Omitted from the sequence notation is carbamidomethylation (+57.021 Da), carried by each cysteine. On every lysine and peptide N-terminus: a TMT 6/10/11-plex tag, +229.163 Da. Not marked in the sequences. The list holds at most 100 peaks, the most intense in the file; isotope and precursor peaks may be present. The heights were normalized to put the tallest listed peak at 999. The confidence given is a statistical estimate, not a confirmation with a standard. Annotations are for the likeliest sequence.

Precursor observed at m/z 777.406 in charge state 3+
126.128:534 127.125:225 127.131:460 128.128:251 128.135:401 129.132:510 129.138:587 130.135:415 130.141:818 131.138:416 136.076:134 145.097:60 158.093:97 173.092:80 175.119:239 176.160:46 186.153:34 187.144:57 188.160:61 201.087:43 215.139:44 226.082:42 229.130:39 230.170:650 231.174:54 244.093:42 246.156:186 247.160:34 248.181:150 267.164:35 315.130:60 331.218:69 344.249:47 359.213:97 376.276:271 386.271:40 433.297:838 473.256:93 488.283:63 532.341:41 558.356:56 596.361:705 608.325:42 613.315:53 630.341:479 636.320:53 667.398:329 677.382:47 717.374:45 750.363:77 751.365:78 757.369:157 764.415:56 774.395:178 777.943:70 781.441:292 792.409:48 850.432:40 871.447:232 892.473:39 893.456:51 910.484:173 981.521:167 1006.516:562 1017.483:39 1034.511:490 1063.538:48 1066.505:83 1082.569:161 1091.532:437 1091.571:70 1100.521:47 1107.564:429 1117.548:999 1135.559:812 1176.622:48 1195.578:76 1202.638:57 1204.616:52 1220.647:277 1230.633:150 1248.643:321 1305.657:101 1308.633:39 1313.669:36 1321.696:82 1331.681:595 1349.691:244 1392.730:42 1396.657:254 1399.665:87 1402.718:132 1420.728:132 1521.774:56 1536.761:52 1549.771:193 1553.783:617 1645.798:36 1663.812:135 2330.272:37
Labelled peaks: reporter = 126.128, reporter = 127.125, reporter = 127.131, reporter = 128.128, reporter = 128.135, reporter = 129.132, reporter = 129.138, reporter = 130.135, reporter = 130.141, reporter = 131.138, Imm-Y = 136.076, int TA-CO = 145.097, int TA = 173.092, int TI-CO = 187.144, int AE = 201.087, int TI = 215.139, int EN-H2O = 226.082, cleaved tag = 230.170, cleaved tag iso1 = 231.174, int EN = 244.093, int AEN = 315.130, y1 = 376.276, b1 = 386.271, y2 = 433.297, y3 = 596.361, b3-NH3 = 613.315, b3 = 630.341, y4 = 667.398, b4 = 717.374, b5-NH3 = 757.369, y5-NH3 = 764.415, b5 = 774.395, y5 = 781.441, b6 = 871.447, y6-H2O = 892.473, y6-NH3 = 893.456, y6 = 910.484, y7 = 981.521, a7 = 1006.516, b7-NH3 = 1017.483, b7 = 1034.511, y8 = 1082.569, a8 = 1107.564, b8-H2O = 1117.548, b8 = 1135.559, a9 = 1220.647, b9-H2O = 1230.633, b9 = 1248.643, a10 = 1321.696, b10-H2O = 1331.681, b10 = 1349.691, a11 = 1392.730, b11-H2O = 1402.718, b11 = 1420.728, a12 = 1521.774, b12 = 1549.771, b13-H2O = 1645.798, b13 = 1663.812
Possible identities:
1. REDSGPYTITAENAYGK (confidence 99%)
Molecular formula: C96[13C]8H162N24[15N]2O34
Intensity explained: 80%
Backbone bonds with an ion: 15 of 16
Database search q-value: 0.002

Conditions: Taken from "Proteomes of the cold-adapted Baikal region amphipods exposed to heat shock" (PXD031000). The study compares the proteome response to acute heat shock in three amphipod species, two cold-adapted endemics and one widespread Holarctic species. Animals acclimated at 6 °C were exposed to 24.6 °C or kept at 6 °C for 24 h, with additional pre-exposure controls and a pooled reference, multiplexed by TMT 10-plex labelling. Digestion enzyme: trypsin. Instrument used: Q Exactive. Fragment m/z values are singly charged equivalents where a charge could be assigned, and as recorded otherwise.